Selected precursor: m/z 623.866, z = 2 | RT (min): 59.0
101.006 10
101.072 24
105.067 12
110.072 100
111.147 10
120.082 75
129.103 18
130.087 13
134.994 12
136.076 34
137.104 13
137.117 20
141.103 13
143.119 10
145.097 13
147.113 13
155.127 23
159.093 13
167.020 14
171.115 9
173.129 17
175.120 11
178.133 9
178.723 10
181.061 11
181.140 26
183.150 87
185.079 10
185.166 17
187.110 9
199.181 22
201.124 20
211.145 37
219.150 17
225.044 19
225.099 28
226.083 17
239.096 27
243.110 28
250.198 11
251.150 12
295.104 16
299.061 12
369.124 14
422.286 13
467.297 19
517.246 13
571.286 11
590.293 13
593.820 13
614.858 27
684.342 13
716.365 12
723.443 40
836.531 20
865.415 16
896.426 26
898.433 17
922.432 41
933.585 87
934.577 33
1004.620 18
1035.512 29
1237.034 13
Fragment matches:
  181.140 y1
  422.286 y3
  723.443 y6
  836.531 y7
  933.585 y8
  467.297 y8²⁺
  1004.620 y9
  243.110 b2
  225.099 b2-H2O
  226.083 b2-NH3
  101.072 a1
  614.858 precursor-H2O²⁺
Hits:
1. QNAPLTSIQIR[+6.0201] (prob. 99%)
Modifications: a heavy SILAC label on R11; Explained intensity: 25%; Bonds covered: 6 of 10; Neutral mass: 1245.717 Da

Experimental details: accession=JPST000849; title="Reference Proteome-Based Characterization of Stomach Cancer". The sample is from Homo sapiens. Experimental condition: strain: SNU-16; material: cells; health: stomach cancer; fraction: fraction 6. The proteins had been digested by trypsin. Instrument: Q Exactive (fragmentation by HCD).